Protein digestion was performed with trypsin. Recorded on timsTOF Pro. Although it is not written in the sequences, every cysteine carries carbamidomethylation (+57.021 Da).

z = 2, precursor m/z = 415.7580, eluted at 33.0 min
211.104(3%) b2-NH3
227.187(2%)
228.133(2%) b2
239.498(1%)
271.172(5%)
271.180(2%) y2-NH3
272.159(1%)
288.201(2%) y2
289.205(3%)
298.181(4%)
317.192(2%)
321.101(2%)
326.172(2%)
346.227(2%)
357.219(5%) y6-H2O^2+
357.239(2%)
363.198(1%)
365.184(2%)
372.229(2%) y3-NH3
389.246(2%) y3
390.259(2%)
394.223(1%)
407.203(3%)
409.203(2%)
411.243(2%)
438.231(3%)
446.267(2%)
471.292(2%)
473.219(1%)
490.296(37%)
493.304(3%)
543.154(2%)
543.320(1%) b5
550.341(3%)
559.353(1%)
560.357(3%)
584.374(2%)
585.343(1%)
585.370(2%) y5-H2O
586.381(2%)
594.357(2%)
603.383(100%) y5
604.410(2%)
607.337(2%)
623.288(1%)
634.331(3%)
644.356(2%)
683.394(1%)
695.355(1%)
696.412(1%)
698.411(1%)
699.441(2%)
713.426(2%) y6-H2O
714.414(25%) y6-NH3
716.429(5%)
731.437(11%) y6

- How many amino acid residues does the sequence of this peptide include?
  Residue count: 7.

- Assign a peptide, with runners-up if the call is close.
  VQTITIR
Reliability: fairly high, 90%

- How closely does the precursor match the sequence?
  The expected m/z is 415.7584, making the error -0.8 ppm.

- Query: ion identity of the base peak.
  Peak at m/z 603.383, assigned y5: the last 5 residues (TITIR), charge 1+.

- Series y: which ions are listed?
  y2, y3, y5 and y6.